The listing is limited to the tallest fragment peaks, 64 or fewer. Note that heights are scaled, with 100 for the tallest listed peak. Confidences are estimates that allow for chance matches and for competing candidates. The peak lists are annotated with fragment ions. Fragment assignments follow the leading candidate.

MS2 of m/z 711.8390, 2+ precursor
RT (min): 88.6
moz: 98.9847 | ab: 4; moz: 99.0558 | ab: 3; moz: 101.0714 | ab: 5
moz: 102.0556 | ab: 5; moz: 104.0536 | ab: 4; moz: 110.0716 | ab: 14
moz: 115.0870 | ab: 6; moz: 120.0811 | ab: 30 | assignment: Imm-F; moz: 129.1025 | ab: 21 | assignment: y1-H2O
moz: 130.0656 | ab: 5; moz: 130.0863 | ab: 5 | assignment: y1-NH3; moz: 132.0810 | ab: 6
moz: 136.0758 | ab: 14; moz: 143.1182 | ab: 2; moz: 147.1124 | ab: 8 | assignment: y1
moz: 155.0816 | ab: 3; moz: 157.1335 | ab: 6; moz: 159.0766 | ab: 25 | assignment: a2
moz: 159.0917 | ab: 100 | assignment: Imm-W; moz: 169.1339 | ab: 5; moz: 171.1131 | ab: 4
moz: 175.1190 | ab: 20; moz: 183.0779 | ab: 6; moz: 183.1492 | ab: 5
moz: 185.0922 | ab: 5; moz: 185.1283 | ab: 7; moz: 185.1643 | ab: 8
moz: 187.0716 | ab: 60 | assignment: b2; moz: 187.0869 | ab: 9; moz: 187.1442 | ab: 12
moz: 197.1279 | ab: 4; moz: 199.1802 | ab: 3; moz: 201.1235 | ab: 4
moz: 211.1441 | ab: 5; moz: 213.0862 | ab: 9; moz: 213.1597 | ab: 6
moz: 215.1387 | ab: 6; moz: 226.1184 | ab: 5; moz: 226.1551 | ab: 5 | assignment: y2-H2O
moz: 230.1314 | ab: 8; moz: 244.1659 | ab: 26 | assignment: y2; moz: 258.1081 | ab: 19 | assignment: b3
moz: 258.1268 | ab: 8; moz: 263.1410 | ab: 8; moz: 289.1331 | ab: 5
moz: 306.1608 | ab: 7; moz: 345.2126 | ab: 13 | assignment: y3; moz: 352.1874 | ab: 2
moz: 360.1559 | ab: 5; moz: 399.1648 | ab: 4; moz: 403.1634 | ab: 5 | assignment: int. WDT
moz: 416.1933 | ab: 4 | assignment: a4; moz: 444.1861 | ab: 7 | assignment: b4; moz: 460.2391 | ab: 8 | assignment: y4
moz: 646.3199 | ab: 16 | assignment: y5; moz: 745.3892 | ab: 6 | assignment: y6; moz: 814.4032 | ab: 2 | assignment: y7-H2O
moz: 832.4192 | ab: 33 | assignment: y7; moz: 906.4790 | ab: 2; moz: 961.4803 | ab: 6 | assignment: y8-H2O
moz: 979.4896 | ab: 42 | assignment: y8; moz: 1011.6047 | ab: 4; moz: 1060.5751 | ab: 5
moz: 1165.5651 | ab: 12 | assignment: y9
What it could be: {"DAAWFSVWDTPK": "firm, 99%"}
Molecular formula: C68H91N15O19
Theoretical neutral mass: 1421.6616 Da
Mass error: +1.3 ppm
Share of listed intensity explained: 64%
From protein: Hydrolase, NUDIX family (MXAN_7192, Q1CWB8)
Neutral mass: 1421.663 Da
Order taken from the database: D1-A2

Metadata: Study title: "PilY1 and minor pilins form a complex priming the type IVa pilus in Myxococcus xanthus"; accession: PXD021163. The sample material stems from Myxococcus xanthus DK 1622. The sample: strain: DK1622 derivative. The sample was digested using trypsin. Acquired on Q Exactive.